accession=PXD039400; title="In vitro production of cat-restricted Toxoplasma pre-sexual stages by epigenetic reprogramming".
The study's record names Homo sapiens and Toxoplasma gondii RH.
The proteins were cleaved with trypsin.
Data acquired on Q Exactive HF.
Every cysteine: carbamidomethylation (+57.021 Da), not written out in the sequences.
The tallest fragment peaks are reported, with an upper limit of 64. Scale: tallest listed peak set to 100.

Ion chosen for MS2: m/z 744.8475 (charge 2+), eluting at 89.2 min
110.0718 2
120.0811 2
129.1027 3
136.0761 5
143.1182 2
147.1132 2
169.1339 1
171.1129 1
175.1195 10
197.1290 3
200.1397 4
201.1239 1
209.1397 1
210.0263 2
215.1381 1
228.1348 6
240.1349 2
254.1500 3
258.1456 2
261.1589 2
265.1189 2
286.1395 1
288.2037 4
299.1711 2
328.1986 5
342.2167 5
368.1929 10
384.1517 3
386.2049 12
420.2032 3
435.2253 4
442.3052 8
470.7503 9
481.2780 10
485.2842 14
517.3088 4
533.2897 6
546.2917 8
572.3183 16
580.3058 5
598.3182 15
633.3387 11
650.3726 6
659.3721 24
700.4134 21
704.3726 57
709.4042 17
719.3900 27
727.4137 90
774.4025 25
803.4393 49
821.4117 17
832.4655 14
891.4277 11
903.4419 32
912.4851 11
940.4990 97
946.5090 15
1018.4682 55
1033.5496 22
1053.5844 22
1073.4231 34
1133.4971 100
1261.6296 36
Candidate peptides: {"AGGGLDDEDLEELR": 0.99}
PTMs: none
Matched intensity: 27%
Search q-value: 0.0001
Species: Toxoplasma gondii
Order taken from the database: A1-L5
Peak annotations:
m/z 175.1195: y1
m/z 288.2037: y2
m/z 546.2917: y4
m/z 659.3721: y5
m/z 774.4025: y6
m/z 903.4419: y7
m/z 1018.4682: y8
m/z 1133.4971: y9
m/z 228.1348: internal-GGL
m/z 286.1395: internal-GLD
Looks chimeric with: GIYTIHVASLGNSR [z=2] - b2 171.1129, b4 435.2253, y7 704.3726, y8 803.4393, y9 940.4990, y10 1053.5844